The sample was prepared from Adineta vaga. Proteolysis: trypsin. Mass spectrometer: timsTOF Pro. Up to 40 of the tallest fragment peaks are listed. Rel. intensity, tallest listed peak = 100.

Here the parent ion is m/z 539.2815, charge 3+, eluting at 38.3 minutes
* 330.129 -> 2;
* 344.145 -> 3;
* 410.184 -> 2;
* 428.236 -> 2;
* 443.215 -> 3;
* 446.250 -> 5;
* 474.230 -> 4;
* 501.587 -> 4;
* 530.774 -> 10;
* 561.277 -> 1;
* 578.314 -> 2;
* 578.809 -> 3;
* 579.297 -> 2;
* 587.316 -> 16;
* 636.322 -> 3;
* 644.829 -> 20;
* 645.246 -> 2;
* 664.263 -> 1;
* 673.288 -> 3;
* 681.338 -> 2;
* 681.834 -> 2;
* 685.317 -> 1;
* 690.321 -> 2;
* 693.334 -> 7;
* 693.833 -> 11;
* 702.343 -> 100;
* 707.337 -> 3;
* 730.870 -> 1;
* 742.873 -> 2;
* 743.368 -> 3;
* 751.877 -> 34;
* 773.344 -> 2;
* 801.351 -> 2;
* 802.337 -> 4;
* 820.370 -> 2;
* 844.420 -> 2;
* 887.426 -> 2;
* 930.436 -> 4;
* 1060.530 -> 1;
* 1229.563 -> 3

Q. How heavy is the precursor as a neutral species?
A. Result 1614.823 Da; calc: (m/z − 1.00728) × 3.

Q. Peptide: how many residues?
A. Number of residues: 13.

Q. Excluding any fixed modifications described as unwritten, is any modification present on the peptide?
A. The answer is no.

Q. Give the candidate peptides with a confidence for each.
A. LVDDILKEEDRDR
Assignment confidence: firm

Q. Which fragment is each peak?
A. {"int(VDD)": 330.129, "int(DDI)": 344.145, "y6^2+": 410.184, "y3-H2O": 428.236, "b4": 443.215, "y3": 446.250, "y7^2+": 474.230, "y12^3+": 501.587, "y8^2+": 530.774, "y4": 561.277, "y9-H2O^2+": 578.314, "y9^2+": 587.316, "y10-NH3^2+": 636.322, "y10^2+": 644.829, "y5-NH3": 673.288, "y5": 690.321, "y11-H2O^2+": 693.334, "y11-NH3^2+": 693.833, "y11^2+": 702.343, "y12-H2O^2+": 742.873, "y12-NH3^2+": 743.368, "y12^2+": 751.877, "y6-H2O": 801.351, "y6-NH3": 802.337, "y7-NH3": 930.436}